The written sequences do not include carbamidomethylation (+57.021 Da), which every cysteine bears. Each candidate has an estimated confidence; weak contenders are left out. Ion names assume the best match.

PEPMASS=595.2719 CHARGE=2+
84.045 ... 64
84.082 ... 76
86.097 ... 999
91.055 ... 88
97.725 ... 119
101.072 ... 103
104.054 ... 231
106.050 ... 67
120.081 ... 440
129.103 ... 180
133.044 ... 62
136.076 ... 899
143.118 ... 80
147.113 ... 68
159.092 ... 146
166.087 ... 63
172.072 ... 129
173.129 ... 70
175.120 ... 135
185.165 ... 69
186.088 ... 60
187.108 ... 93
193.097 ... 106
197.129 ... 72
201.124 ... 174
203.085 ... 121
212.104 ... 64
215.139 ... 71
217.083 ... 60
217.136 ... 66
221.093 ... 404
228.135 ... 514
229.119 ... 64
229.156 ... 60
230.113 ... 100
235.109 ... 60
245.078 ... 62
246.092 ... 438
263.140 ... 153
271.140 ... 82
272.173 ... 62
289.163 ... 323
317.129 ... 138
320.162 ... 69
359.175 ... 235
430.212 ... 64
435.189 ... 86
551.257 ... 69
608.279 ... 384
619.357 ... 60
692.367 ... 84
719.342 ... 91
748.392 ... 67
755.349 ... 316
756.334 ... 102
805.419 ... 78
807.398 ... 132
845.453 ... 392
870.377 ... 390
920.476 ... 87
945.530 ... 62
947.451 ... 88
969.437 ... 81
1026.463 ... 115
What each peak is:
175.120,y1 +R
289.163,y2 +N
551.257,y4 +FD
608.279,y5 +G
755.349,y6 +F
870.377,y7 +D
969.437,y8 +V
1026.463,y9 +G
221.093,b2 +YG
320.162,b3 +V
435.189,b4 +D
203.085,b2-H2O
193.097,a2
120.081,F immonium
136.076,Y immonium
Proposed peptide: YGVDFGFDNR
Confidence: 99%
Modifications: none
Elemental formula: C54H72N14O17
Theoretical neutral mass: 1188.5200 Da
Precursor error: +7.8 ppm
Cleavages seen: 8 of 9
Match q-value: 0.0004
Protein: Protein disulfide-isomerase (NEMVEDRAFT_v1g193399, A7STM8)
Location: 417-426
Taxon: Nematostella vectensis
Measured neutral mass: 1188.529 Da
Peptide ends: one end was not made by the enzyme
Order not shown by the fragments: F7-D8

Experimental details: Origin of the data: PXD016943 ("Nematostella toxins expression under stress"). Origin (species): Nematostella vectensis. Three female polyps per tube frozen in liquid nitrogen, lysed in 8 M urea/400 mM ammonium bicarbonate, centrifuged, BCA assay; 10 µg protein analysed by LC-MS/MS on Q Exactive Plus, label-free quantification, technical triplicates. Recorded for this sample: material: whole polyps (3 females pooled); strain: North Carolina population; treatment: control (20 °C, normal conditions). Proteins were proteolysed with trypsin. Ion dissociation was performed by HCD.